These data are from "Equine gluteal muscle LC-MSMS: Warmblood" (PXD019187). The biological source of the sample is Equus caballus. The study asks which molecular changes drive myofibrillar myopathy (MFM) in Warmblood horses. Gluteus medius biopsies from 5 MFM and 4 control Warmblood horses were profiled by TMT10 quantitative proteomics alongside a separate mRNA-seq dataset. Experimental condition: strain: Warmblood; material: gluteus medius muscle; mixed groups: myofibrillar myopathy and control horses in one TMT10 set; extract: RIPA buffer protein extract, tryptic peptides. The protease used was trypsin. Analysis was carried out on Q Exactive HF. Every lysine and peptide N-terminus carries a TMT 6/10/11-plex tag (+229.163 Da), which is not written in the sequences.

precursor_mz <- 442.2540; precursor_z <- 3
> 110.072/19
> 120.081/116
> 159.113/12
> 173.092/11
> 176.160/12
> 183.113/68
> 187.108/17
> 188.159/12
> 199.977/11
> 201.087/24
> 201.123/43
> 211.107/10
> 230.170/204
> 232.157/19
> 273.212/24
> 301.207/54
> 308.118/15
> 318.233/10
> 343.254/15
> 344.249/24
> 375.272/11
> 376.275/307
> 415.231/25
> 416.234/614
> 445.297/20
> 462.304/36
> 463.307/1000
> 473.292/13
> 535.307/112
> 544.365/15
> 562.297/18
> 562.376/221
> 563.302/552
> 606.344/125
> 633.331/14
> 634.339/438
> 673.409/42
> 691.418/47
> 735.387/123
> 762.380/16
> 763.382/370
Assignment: ADFAEVSK [very high, 99%]
Chemical formula: C54[13C]8H99N11[15N]2O18
Explained intensity: 92%
Cleavages seen: 7 of 7
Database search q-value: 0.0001
Source protein: Albumin (ALB, P35747)
Neutral mass: 1323.740 Da
Order taken from the database: none
Peak assignments: 120.081 = imm(F), 159.113 = int(VS-CO), 173.092 = int(AE-CO), 187.108 = int(VS), 201.087 = int(AE), 230.170 = whole tag, 232.157 = y_2²⁺, 273.212 = a_1, 301.207 = b_1, 376.275 = y_1, 416.234 = b_2, 445.297 = y_2-H2O, 463.307 = y_2, 535.307 = a_3, 544.365 = y_3-H2O, 562.376 = y_3, 563.302 = b_3, 606.344 = a_4, 634.339 = b_4, 673.409 = y_4-H2O, 691.418 = y_4, 735.387 = a_5, 763.382 = b_5